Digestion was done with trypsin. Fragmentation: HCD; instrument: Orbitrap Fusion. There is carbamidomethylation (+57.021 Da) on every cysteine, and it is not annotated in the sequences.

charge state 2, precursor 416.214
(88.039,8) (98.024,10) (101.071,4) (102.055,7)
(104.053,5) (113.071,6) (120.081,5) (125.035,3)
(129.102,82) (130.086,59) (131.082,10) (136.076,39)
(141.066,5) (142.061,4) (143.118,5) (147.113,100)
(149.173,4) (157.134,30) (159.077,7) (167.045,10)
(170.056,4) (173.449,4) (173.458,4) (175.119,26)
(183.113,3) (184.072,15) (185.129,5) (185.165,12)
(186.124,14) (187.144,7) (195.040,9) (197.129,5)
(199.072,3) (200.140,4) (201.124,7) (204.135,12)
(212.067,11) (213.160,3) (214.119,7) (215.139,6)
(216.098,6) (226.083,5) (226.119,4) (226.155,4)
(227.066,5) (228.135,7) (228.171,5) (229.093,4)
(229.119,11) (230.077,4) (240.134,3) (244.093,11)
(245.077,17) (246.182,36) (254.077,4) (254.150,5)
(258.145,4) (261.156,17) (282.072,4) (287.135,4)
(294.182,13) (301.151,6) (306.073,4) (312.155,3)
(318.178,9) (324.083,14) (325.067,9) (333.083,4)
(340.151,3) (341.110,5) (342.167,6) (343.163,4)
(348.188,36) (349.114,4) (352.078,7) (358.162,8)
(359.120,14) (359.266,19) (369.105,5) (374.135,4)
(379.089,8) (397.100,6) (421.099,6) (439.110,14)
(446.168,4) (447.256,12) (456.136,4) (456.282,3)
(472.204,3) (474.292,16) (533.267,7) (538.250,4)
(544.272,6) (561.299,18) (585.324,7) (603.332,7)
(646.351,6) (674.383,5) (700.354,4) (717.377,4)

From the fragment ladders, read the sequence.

Neutral precursor mass: 830.413 Da, from m/z 416.214 at charge 2+.

y series from the C-terminal end, starting value H2O + H+ (19.018):
y1 147.113: +128.095 = K
y2 246.182: +99.069 = V
y3 359.266: +113.084 = L/I
y4 474.292: +115.026 = D
y5 603.332: +129.040 = E
y6 717.377: +114.045 = N
End of the y ladder to MH+: 114.04 = N

For the matched peptide, NNEDLVK, the calculated mass is 830.413 Da. These steps cannot tell L from I.

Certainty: confident, 99%
Fragment annotation: {"147.113": "y1", "246.182": "y2", "359.266": "y3", "474.292": "y4", "603.332": "y5", "717.377": "y6", "229.093": "b2", "129.102": "y1-H2O", "130.086": "y1-NH3", "228.171": "y2-H2O", "456.282": "y4-H2O", "585.324": "y5-H2O", "700.354": "y6-NH3", "212.067": "b2-NH3", "341.110": "b3-NH3", "456.136": "b4-NH3", "340.151": "internal EDL-H2O", "358.162": "internal EDL", "359.120": "internal NED", "472.204": "internal NEDL", "88.039": "immonium D", "102.055": "immonium E"}